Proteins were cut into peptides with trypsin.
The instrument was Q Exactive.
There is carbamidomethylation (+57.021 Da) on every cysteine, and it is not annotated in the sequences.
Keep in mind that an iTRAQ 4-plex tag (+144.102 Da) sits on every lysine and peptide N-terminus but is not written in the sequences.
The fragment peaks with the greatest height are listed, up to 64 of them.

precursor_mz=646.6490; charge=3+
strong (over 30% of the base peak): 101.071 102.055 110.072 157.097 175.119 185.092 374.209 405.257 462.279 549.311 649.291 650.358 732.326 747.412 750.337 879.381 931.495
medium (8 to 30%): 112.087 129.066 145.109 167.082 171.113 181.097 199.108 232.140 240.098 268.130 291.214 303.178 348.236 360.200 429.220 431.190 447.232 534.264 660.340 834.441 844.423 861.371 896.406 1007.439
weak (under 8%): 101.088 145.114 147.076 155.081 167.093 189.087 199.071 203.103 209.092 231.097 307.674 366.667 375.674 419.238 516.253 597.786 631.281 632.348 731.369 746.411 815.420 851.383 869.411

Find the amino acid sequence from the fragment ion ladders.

Converting the precursor at m/z 646.6490 (3+) to neutral mass gives 1936.925 Da.

Starting from water plus a proton (19.018), the y series reads from the C-terminus:
y1 291.214: +272.196 = K(+144.10)
y2 348.236: +57.022 = G
y3 405.257: +57.021 = G
y4 462.279: +57.022 = G
y5 549.311: +87.032 = S
y6 650.358: +101.047 = T
y7 747.412: +97.054 = P
y8 834.441: +87.029 = S
y9 931.495: +97.054 = P
Taking the last y ion from MH+ leaves 1006.44 = an open gap

b series read N-terminus first; origin at a proton (1.007):
b1 232.140: +231.133 = S with the terminal +144.10
b2 360.200: +128.060 = Q
b3 447.232: +87.032 = S
b4 534.264: +87.032 = S
b5 649.291: +115.027 = D
b6 750.337: +101.046 = T
b7 879.381: +129.044 = E
b8 1007.439: +128.058 = Q

The matching sequence is SQSSDTEQPSPTSGGGK, which has a calculated mass of 1936.922 Da.

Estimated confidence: 0.99
Ion assignments: 291.214 = y1; 348.236 = y2; 405.257 = y3; 462.279 = y4; 549.311 = y5; 650.358 = y6; 747.412 = y7; 374.209 = y7++; 834.441 = y8; 931.495 = y9; 232.140 = b1; 360.200 = b2; 447.232 = b3; 534.264 = b4; 649.291 = b5; 750.337 = b6; 879.381 = b7; 1007.439 = b8; 632.348 = y6-H2O; 429.220 = b3-H2O; 516.253 = b4-H2O; 631.281 = b5-H2O; 732.326 = b6-H2O; 861.371 = b7-H2O; 419.238 = a3; 851.383 = a7; 157.097 = int. PS-CO; 167.082 = int. PS-H2O; 171.113 = int. PT-CO; 181.097 = int. PT-H2O; 185.092 = int. PS; 189.087 = int. TS; 199.108 = int. PT; 203.103 = int. TE-CO; 231.097 = int. TE; 101.071 = imm Q; 102.055 = imm E; 145.109 = tag ion